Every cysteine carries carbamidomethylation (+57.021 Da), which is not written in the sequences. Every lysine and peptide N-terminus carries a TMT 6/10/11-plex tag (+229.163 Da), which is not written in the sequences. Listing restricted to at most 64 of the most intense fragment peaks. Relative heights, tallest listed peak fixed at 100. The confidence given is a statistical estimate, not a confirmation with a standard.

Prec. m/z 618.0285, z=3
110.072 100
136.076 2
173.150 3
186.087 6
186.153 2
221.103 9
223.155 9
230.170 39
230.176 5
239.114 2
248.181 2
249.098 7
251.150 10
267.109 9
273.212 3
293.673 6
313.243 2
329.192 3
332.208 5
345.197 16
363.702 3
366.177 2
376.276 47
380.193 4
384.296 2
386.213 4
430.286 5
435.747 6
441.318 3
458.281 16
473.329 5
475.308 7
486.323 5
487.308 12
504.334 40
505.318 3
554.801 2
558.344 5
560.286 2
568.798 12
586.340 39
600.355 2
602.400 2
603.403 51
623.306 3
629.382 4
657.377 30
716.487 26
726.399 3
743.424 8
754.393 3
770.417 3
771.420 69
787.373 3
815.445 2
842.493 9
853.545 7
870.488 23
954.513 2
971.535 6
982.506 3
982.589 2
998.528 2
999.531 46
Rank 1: DLQANVEHLVQK - 0.99
Molecular formula: C76[13C]8H140N20[15N]2O24 | Calculated monoisotopic mass: 1851.0620 Da | Bond coverage: 11 of 11 | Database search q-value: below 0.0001 | Taxon: Homo sapiens | Neutral mass: 1851.064 Da | Order not shown by the fragments: none
Annotation:
110.072 100 immonium H
136.076 2 ?
173.150 3 ?
186.087 6 internal AN
186.153 2 ?
221.103 9 ?
223.155 9 internal HL-CO
230.170 39 intact tag
230.176 5 ?
239.114 2 internal EH-CO
248.181 2 ?
249.098 7 internal EH-H2O
251.150 10 internal HL
267.109 9 internal EH
273.212 3 ?
293.673 6 ?
313.243 2 ?
329.192 3 ?
332.208 5 ?
345.197 16 b1
363.702 3 ?
366.177 2 internal VEH
376.276 47 y1
380.193 4 internal EHL
384.296 2 ?
386.213 4 ?
430.286 5 a2
435.747 6 ?
441.318 3 ?
458.281 16 b2
473.329 5 ?
475.308 7 ?
486.323 5 y2-H2O
487.308 12 y2-NH3
504.334 40 y2
505.318 3 ?
554.801 2 ?
558.344 5 a3
560.286 2 b8-NH3^2
568.798 12 b8^2
586.340 39 b3
600.355 2 ?
602.400 2 ?
603.403 51 y3
623.306 3 ?
629.382 4 a4
657.377 30 b4
716.487 26 y4
726.399 3 ?
743.424 8 a5
754.393 3 b5-NH3
770.417 3 ?
771.420 69 b5
787.373 3 ?
815.445 2 ?
842.493 9 a6
853.545 7 y5
870.488 23 b6
954.513 2 ?
971.535 6 a7
982.506 3 b7-NH3
982.589 2 y6
998.528 2 ?
999.531 46 b7

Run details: The sample was sourced from Homo sapiens. Recorded for this sample: run type: fraction series; material: cells; fraction: 4. Cleaved with trypsin. Fragmentation by HCD; spectra measured on Q Exactive HF.